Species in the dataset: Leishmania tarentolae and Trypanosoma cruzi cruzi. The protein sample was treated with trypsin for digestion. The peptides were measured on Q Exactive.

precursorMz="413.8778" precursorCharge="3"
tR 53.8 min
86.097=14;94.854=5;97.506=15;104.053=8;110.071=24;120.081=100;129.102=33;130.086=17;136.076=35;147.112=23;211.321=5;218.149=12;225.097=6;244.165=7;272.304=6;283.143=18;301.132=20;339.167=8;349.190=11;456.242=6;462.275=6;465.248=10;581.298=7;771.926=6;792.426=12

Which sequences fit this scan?
FYHSKDLMAK [0.99]

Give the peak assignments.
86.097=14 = Imm-L/I;94.854=5 = n/a;97.506=15 = n/a;104.053=8 = Imm-M;110.071=24 = Imm-H;120.081=100 = Imm-F;129.102=33 = y1-H2O;130.086=17 = y1-NH3;136.076=35 = Imm-Y;147.112=23 = y1;211.321=5 = n/a;218.149=12 = y2;225.097=6 = internal HS;244.165=7 = n/a;272.304=6 = n/a;283.143=18 = a2;301.132=20 = n/a;339.167=8 = n/a;349.190=11 = y3;456.242=6 = y8-H2O++;462.275=6 = y4;465.248=10 = y8++;581.298=7 = n/a;771.926=6 = n/a;792.426=12 = y7

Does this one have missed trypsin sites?
Yes, 1; the enzyme did not cut after K5.

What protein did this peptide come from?
Uncharacterized protein (ECC02_004773, A0A7J6Y819, Trypanosoma cruzi), residues 464 to 473 (other genes whose proteins hold it: 3).

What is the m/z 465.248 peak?
m/z 465.248, ion y8++, the last 8 residues (HSKDLMAK), charge 2+.

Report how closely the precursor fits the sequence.
The calculated m/z is 413.8779, so the error is -0.2 ppm.